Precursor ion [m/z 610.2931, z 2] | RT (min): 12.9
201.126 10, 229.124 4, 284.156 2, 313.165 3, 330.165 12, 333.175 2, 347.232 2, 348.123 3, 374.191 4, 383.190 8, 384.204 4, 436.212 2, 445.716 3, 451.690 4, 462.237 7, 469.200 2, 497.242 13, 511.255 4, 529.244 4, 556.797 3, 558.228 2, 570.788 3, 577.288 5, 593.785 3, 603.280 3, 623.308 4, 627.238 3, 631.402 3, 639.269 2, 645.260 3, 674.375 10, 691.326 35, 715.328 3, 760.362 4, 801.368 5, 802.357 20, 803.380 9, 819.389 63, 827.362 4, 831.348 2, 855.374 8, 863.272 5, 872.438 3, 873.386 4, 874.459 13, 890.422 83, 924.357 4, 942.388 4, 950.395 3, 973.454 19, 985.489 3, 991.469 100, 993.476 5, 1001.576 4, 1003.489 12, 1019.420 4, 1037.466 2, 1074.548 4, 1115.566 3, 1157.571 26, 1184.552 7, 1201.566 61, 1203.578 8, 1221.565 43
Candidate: DLTAQNDDSIK - 99%
Modified residues: none
Formula: C49H82N14O22
Calculated mass: 1218.5728 Da
Precursor error: -1.0 ppm
Cleavages seen: 6 of 10
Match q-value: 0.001
Stretches of unproven order: D1-L2, S9-K11
Peak labels: 347.232 [y3]; 577.288 [y5]; 691.326 [y6]; 819.389 [y7]; 890.422 [y8]; 445.716 [y8^2]; 991.469 [y9]; 330.165 [b3]; 801.368 [y7-18]; 802.357 [y7-17]; 873.386 [y8-17]; 973.454 [y9-18]; 383.190 [b4-18]; 511.255 [b5-18]; 942.388 [b9-18]; 201.126 [a2]

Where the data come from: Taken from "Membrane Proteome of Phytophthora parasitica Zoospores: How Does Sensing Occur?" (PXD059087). The material is from Phytophthora nicotianae. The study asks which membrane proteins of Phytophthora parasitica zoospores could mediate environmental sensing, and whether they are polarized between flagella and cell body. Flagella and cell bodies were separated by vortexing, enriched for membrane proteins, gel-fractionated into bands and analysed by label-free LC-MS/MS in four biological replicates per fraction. Experimental condition: material: zoospore cell body membrane fraction; time: zoospore stage; medium: V8 liquid medium, then 2% water agar for 7 days, zoospores released in water; extract: membrane-enriched (Mem-PER), SDS-PAGE gel band in-gel tryptic digest. The protease here was trypsin. The experiment used timsTOF Pro as its mass spectrometer.